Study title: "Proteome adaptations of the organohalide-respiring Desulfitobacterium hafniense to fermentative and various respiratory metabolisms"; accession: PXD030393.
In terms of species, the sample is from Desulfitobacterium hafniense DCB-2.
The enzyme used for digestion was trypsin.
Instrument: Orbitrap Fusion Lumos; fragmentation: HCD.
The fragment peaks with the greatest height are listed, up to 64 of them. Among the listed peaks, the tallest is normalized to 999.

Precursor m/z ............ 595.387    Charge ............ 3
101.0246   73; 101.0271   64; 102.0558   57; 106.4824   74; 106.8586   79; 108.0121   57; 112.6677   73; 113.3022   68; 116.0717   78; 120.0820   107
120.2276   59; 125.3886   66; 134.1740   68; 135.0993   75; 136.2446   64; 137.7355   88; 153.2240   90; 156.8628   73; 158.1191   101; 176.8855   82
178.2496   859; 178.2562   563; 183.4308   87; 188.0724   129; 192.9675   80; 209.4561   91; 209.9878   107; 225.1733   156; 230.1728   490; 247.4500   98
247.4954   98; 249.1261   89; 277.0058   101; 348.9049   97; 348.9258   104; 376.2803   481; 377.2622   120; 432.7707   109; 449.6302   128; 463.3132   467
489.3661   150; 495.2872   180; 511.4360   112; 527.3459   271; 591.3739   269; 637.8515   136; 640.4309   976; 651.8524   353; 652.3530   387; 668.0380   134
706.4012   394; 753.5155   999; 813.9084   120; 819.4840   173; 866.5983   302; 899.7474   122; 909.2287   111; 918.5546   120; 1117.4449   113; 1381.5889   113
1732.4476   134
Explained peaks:
* 376.2803 = y1
* 463.3132 = y2
* 591.3739 = y3
* 706.4012 = y4
* 819.4840 = y5
* 918.5546 = y6
* 527.3459 = b3
* 640.4309 = b4
* 753.5155 = b5
* 866.5983 = b6
* 230.1728 = intact tag
Sequence: (tmt)-SPLILLVLDQSK(tmt) (0.99)
Calculated monoisotopic mass: 1783.1225 Da; Share of listed intensity explained: 43%; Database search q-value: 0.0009; From protein: Putative transcriptional regulator, PucR family (Dhaf_1109, B8FZU5); Protein positions: 81-92; Protein's organism: Desulfitobacterium hafniense; Measured neutral mass: 1783.139 Da; Order not fixed by the main ion series: S1-L3